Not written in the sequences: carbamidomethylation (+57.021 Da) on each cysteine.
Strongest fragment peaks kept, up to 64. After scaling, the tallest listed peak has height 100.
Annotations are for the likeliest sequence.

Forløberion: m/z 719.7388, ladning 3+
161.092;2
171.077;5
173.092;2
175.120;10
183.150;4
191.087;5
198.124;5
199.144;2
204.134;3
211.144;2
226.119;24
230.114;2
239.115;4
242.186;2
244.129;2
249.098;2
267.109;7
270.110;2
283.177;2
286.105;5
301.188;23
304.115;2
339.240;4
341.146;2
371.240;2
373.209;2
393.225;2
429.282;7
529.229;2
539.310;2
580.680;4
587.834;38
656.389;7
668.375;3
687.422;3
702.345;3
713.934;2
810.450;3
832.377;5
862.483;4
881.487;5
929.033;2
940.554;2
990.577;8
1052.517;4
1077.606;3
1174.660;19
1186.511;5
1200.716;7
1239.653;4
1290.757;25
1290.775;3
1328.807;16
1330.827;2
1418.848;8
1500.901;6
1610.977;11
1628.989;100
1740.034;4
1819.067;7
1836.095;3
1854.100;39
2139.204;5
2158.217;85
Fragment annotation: y2+ at 204.134, y3+ at 301.188, y4+ at 429.282, y9+ at 940.554, y12+ at 1290.757, y13+ at 1418.848, y15+ at 1628.989, y17+ at 1854.100, b3+ at 304.115, b5+ at 529.229, b17++ at 929.033, y3-H2O+ at 283.177, y15-H2O+ at 1610.977, y16-NH3+ at 1740.034, y17-H2O+ at 1836.095, b2-H2O+ at 171.077, b3-H2O+ at 286.105, a2+ at 161.092, int. PI-CO at 183.150, int. PQ-CO at 198.124, int. VV at 199.144, int. PI at 211.144, int. PQ at 226.119, int. IK at 242.186, int. DK at 244.129, int. PIK at 339.240, int. DPQ at 341.146
Top hit: STDPQPIKPPRPVVTDKPGK (fairly confident, 90%)
Mods: none
Chemical formula: C96H161N27O29
Monoisotopic mass: 2156.1954 Da
Precursor error: -0.4 ppm
Matched intensity: 50%
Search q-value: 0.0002
Observed mass: 2156.195 Da

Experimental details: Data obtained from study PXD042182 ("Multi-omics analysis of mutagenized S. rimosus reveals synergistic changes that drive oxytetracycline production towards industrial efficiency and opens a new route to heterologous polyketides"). The sample under study is from Streptomyces rimosus subsp. rimosus. Conditions of this sample: material: cells. The proteins were cleaved with trypsin. Instrument of acquisition: Q Exactive HF. The software merged each recognised isotope cluster into one peak at charge 1.